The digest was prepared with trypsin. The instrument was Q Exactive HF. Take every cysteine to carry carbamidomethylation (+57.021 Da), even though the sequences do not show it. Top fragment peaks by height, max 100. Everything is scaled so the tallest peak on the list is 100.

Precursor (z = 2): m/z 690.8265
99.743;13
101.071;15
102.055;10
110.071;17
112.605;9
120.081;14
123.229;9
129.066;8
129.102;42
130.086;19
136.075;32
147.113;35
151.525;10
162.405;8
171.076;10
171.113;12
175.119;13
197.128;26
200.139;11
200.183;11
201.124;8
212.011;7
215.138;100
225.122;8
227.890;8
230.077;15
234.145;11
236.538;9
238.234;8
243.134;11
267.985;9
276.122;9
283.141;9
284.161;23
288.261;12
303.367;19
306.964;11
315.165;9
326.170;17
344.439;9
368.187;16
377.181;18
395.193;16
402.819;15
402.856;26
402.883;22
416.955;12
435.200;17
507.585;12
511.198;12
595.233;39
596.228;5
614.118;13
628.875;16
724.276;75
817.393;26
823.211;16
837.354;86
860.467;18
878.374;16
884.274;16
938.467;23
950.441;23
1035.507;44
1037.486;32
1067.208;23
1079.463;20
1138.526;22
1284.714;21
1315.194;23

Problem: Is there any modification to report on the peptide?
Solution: No modifications to list.

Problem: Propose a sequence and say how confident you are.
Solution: {"EITSLIECCQK": 0.99}

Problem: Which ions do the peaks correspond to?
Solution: 101.07 [imm Q]; 102.06 [a1]; 129.10 [y1-H2O]; 130.09 [y1-NH3]; 147.11 [y1]; 215.14 [a2]; 225.12 [b2-H2O]; 243.13 [b2]; 326.17 [b3-H2O]; 435.20 [y3]; 595.23 [y4]; 724.28 [y5]; 837.35 [y6]; 950.44 [y7]; 1037.49 [y8]; 1138.53 [y9]

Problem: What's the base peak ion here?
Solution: The ion at m/z 215.138 is a2, corresponding to the first 2 residues (EI), charge 1+, minus CO.

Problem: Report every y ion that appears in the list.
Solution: y1, y3, y4, y5, y6, y7, y8 and y9.

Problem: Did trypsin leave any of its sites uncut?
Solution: Count: 0.